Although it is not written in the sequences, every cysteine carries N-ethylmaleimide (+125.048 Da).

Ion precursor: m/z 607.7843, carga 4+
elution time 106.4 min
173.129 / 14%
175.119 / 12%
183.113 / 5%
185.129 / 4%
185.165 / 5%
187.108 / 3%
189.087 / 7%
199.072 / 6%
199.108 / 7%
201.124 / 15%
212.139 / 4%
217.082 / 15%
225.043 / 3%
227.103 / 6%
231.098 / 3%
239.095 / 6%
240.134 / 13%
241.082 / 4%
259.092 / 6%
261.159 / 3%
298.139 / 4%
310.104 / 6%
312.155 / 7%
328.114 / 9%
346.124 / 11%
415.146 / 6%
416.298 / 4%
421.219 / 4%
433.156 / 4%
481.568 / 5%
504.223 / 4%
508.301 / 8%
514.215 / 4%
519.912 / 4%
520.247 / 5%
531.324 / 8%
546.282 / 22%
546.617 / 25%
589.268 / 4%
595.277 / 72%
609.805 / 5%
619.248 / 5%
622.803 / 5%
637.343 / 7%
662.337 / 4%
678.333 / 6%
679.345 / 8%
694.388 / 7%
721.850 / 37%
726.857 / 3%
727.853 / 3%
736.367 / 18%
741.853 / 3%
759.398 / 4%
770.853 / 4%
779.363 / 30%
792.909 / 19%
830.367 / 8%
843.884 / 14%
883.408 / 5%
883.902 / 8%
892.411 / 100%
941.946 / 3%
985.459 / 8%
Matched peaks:
- y1 +R, 175.119
- y4 +PHV, 508.301
- y5 +E, 637.343
- y9++, 609.805
- y10++ +H, 678.333
- y11++ +S, 721.850
- y11+++, 481.568
- y12++ +N[Deamidated], 779.363
- y12+++, 519.912
- y13++ +E, 843.884
- y14++ +P, 892.411
- y14+++, 595.277
- y15++ +V, 941.946
- y16++ +S, 985.459
- b2 +LS, 201.124
- y12-NH3++, 770.853
- y14-H2O++, 883.408
- y14-NH3++, 883.902
- b2-H2O, 183.113
- b3-H2O, 312.155
- b14-NH3++, 830.367
- a2, 173.129
- internal SV, 187.108
- internal SE-CO, 189.087
- internal SE-H2O, 199.072
- internal PE-CO, 199.108
- internal SE, 217.082
- internal PE, 227.103
- internal EE-CO, 231.098
- internal EE-H2O, 241.082
- internal EE, 259.092
- internal SEE-H2O, 328.114
- internal SEE, 346.124
- internal SEES, 433.156
- y12+++ 13C, 520.247
Candidate sequences:
1. LSEESVPEN[Deamidated]SHYFRDEPHVR 99%
Modifications: deamidation on N9
Chemical formula: C105H154N30O37
Precursor mass error: -0.4 ppm
Share of listed intensity explained: 69%
Backbone bonds with an ion: 12 of 19
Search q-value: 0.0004

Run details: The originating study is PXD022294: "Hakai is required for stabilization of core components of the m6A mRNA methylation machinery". The material is from Drosophila melanogaster. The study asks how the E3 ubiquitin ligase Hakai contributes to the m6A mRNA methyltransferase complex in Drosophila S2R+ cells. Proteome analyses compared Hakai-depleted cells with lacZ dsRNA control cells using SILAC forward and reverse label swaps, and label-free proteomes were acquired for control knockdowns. Experimental condition: strain: S2R+; material: cells; genotype: control knockdown (lacZ dsRNA). The digest was prepared with trypsin. Precursors were fragmented using HCD; instrument: Q Exactive Plus.